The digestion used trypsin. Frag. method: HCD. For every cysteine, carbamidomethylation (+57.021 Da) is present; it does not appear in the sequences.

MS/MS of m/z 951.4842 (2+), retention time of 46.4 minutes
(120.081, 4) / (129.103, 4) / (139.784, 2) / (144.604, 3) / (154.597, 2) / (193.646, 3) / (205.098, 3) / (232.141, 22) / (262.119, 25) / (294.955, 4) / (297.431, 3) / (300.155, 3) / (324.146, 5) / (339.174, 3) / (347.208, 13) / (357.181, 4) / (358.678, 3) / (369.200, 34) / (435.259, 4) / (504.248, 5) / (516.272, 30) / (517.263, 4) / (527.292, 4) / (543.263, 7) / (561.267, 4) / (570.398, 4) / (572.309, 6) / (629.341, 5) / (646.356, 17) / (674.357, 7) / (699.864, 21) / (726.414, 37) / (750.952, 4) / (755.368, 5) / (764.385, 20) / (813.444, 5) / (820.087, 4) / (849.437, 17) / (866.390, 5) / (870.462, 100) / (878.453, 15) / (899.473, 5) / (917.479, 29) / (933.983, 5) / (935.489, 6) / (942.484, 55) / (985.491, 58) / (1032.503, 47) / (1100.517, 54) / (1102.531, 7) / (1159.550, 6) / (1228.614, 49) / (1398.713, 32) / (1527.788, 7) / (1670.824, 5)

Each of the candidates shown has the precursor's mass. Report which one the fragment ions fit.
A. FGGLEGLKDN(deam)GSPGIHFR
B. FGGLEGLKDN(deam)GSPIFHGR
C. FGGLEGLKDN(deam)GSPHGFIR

B; FGGLEGLKDN(deam)GSPIFHGR. Counting the matched b and y ions gives 18 for A, 21 for B and 18 for C.

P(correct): 99%
Fragment assignments: y8 870.462; y9 985.491; prec-18^2 942.484; y10 1100.517; y11 1228.614; b10 1032.503; y6 726.414; y3 369.200; y13 1398.713; y4 516.272; b9 917.479; b3 262.119; y2 232.141; y13^2 699.864; y14^2 764.385; y16^2 849.437; a7 646.356; b7 674.357; b6-18 543.263; b16 1670.824; b9-18 899.473; b5 504.248; y7 813.444; F immonium 120.081; b6 561.267; int GGLE 357.181; int GLE 300.155; b2 205.098